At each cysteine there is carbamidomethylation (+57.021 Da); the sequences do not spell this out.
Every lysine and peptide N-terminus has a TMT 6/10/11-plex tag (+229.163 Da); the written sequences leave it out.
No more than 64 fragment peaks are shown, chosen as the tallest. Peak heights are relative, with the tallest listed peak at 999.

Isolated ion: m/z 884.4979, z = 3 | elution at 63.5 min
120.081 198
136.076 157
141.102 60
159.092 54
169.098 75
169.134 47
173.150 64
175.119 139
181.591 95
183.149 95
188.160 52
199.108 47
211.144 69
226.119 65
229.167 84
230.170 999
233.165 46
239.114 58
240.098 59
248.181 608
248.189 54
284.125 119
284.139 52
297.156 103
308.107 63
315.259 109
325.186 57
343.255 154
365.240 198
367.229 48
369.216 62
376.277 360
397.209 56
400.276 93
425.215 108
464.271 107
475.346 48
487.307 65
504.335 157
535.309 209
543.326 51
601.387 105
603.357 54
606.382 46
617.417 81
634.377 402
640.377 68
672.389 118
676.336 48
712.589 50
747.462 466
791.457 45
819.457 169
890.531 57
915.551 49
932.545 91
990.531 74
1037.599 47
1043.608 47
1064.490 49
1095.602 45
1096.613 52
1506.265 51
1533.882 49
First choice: SFAVLPAQQQMALFCILQK (99%)
Modifications: only the fixed ones
Chemical formula: C116[13C]8H201N27[15N]2O30S2
Mass error: -1.0 ppm
Neutral mass: 2650.472 Da
Identified fragments:
120.081 198 F immonium
136.076 157 ?
141.102 60 ?
159.092 54 ?
169.098 75 ?
169.134 47 ?
173.150 64 ?
175.119 139 ?
181.591 95 ?
183.149 95 ?
188.160 52 ?
199.108 47 ?
211.144 69 ?
226.119 65 ?
229.167 84 ?
230.170 999 tag ion
233.165 46 ?
239.114 58 ?
240.098 59 ?
248.181 608 ?
248.189 54 ?
284.125 119 ?
284.139 52 ?
297.156 103 internal PAQ
308.107 63 ?
315.259 109 ?
325.186 57 ?
343.255 154 ?
365.240 198 ?
367.229 48 ?
369.216 62 ?
376.277 360 y1+
397.209 56 ?
400.276 93 ?
425.215 108 internal PAQQ
464.271 107 b2+
475.346 48 ?
487.307 65 y2-NH3+
504.335 157 y2+
535.309 209 b3+
543.326 51 ?
601.387 105 ?
603.357 54 ?
606.382 46 a4+
617.417 81 y3+
634.377 402 b4+
640.377 68 ?
672.389 118 ?
676.336 48 ?
712.589 50 ?
747.462 466 b5+
791.457 45 ?
819.457 169 ?
890.531 57 y5+
915.551 49 b7+
932.545 91 ?
990.531 74 ?
1037.599 47 y6+
1043.608 47 b8+
1064.490 49 ?
1095.602 45 ?
1096.613 52 ?
1506.265 51 ?
1533.882 49 ?

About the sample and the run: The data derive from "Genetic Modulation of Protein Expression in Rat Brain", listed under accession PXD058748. The sample was obtained from Rattus norvegicus. Experimental condition: material: whole brain. The protein sample was treated with trypsin for digestion. Which instrument and fragmentation? Orbitrap Fusion and HCD.